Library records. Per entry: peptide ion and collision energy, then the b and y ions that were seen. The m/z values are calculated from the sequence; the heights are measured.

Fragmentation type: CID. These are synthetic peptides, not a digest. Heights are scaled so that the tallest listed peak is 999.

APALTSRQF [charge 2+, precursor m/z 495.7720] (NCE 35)
[166.086, 31] (y1)
[169.097, 162] (b2)
[240.134, 211] (b3)
[269.143, 1] (y4++)
[294.145, 34] (y2)
[319.666, 12] (y5++)
[349.203, 13] (b7++)
[353.218, 304] (b4)
[376.208, 5] (y6++)
[411.727, 22] (y7++)
[413.233, 322] (b8++)
[450.246, 90] (y3)
[454.266, 131] (b5)
[460.253, 909] (y8++)
[537.278, 390] (y4)
[541.298, 15] (b6)
[638.326, 999] (y5)
[697.399, 124] (b7)
[751.410, 323] (y6)
[822.447, 360] (y7)
[825.458, 90] (b8)
[919.500, 8] (y8)

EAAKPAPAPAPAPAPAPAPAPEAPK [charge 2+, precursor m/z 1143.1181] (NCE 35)
[400.219, 19] (b4)
[444.245, 3] (y4)
[497.272, 13] (b5)
[541.298, 378] (y5)
[568.309, 89] (b6)
[607.332, 18] (y13++)
[612.335, 14] (y6)
[691.377, 55] (y15++)
[704.883, 34] (b16++)
[709.388, 355] (y7)
[736.399, 169] (b8)
[775.422, 150] (y17++)
[780.425, 20] (y8)
[788.928, 11] (b18++)
[833.452, 2] (b9)
[859.467, 350] (y19++)
[872.973, 45] (b20++)
[877.478, 491] (y9)
[894.986, 19] (y20++)
[904.489, 235] (b10)
[921.499, 11] (b21++)
[943.512, 999] (y21++)
[948.515, 29] (y10)
[986.020, 20] (b22++)
[1001.541, 16] (b11)
[1007.560, 308] (y22++)
[1021.539, 200] (b23++)
[1043.078, 190] (y23++)
[1045.568, 365] (y11)
[1072.579, 233] (b12)
[1116.605, 40] (y12)
[1213.658, 551] (y13)
[1240.668, 211] (b14)
[1284.695, 16] (y14)
[1337.721, 12] (b15)
[1381.747, 670] (y15)
[1408.758, 367] (b16)
[1452.785, 51] (y16)
[1505.811, 6] (b17)
[1549.837, 671] (y17)
[1576.848, 478] (b18)
[1620.874, 52] (y18)
[1673.901, 17] (b19)
[1717.927, 602] (y19)
[1744.938, 457] (b20)
[1788.964, 38] (y20)
[1841.991, 14] (b21)
[1886.017, 347] (y21)
[1971.033, 107] (b22)

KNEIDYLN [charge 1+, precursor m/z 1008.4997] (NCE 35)
[372.188, 19] (b3)
[409.208, 4] (y3)
[485.272, 63] (b4)
[524.235, 4] (y4)
[600.299, 285] (b5)
[637.319, 13] (y5)
[763.362, 300] (b6)
[766.362, 17] (y6)
[876.446, 999] (b7)
[880.405, 32] (y7)